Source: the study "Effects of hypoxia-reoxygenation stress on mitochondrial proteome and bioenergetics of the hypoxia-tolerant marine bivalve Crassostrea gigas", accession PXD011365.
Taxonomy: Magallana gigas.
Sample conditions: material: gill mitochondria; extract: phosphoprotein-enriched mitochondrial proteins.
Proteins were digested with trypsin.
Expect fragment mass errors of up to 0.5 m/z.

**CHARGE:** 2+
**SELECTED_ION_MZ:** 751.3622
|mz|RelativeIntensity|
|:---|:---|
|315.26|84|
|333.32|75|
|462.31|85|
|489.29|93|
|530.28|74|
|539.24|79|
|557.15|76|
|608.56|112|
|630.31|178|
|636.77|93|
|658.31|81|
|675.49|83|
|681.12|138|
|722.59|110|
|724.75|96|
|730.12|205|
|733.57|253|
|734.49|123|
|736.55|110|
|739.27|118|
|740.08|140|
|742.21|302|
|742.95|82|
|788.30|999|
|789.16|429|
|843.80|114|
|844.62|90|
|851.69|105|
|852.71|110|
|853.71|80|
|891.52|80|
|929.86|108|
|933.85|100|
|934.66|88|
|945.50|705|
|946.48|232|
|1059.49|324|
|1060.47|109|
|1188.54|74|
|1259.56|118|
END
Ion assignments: 333.32 y2 +WK, 462.31 y3 +E, 733.57 y6 +SAL, 945.50 y8 +PD, 1059.49 y9 +N, 530.28 y9 2+, 1188.54 y10 +E, 1259.56 y11 +A, 630.31 y11 2+, 557.15 b5, 315.26 y2-H2O, 539.24 b5-H2O, 742.21 prec-H2O 2+, 734.49 y6 iso1, 946.48 y8 iso1, 1060.47 y9 iso1
What it could be:
  EIAENPDSALEWK [confident]
Monoisotopic mass: 1500.7096 Da | Mass error: +0.1 ppm | Bond coverage: 7 of 12 | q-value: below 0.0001 | Neutral mass: 1500.710 Da